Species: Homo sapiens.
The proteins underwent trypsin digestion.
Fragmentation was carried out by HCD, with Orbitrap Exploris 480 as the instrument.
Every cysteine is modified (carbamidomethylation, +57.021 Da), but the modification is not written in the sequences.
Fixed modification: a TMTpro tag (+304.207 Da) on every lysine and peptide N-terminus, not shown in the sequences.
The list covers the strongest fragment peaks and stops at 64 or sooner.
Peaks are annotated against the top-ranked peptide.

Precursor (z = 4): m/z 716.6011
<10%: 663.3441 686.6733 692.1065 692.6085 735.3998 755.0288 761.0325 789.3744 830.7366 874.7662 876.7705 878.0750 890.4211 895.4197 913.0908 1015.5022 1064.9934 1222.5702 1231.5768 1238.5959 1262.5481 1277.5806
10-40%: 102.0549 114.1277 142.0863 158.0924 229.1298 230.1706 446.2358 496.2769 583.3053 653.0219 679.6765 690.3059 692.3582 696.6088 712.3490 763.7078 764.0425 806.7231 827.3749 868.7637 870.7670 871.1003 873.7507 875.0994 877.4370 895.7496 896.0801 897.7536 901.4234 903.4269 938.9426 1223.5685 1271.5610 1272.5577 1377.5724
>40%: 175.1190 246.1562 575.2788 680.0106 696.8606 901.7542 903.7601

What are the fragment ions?
102.0549 E immonium, 158.0924 y1-17, 175.1190 y1, 229.1298 y2-17, 246.1562 y2, 446.2358 y4, 496.2769 b7^3, 575.2788 y5, 583.3053 b2, 679.6765 y14^3, 680.0106 y14^3 M+1, 690.3059 y6, 692.1065 prec-98^4, 692.3582 prec-98^4 M+1, 692.6085 prec-98^4 M+2, 712.3490 b3, 735.3998 b7-17^2, 761.0325 y16^3, 763.7078 b13^3, 764.0425 b13^3 M+1, 789.3744 y7, 806.7231 b14^3, 827.3749 b4, 890.4211 y8, 1377.5724 y11

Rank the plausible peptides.
1) YDEDAKRPY(ph)FTVDEAEAR (99%)

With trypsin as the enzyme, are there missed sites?
The chain stayed uncut after K6, which makes 1.